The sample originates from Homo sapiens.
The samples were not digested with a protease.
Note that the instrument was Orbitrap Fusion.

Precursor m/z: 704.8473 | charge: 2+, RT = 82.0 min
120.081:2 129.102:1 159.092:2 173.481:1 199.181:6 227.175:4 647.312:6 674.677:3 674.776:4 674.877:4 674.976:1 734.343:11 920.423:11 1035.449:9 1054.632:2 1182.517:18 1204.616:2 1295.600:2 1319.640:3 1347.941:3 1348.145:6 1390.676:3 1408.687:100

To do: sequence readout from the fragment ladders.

A precursor at m/z 704.8473 with charge 2+ means a neutral mass of 1407.680 Da.

y fragments, read from the C-terminus, starting with one water and one proton (19.018):
y? 647.312: +628.294 = unidentified residues
y? 734.343: +87.031 = S
y? 920.423: +186.080 = W
y? 1035.449: +115.026 = D
y? 1182.517: +147.068 = F
y? 1295.600: +113.083 = L/I
Interval from the last y ion to the full peptide (MH+): 113.09 = L/I

b-ion ladder, read starting at the N-terminus, from a single proton (1.007):
b2 227.175: +226.168 = a mass that would fit L/I + L/I
b? 1204.616: +977.441 = unidentified residues
b? 1319.640: +115.024 = D
What is left from the last b ion to MH+ less water: 71.04 = A

Joining the ladders at b 1204.616 and y 647.312: 442.23 = unidentified residues

What the steps support is LLFDWS(442.23 Da)DA; they leave the rest open. I and L are not distinguished.

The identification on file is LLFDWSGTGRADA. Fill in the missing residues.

442.23 = GTGRA (calculated 442.229)
Its calculated mass is 1407.678 Da, and the precursor gives 1407.680.

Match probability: 0.99
Fragment assignments:
120.081 → immonium F
159.092 → immonium W
199.181 → a2
227.175 → b2
647.312 → y7
734.343 → y8
920.423 → y9
1035.449 → y10
1182.517 → y11
1204.616 → b11
1295.600 → y12
1319.640 → b12
1408.687 → prec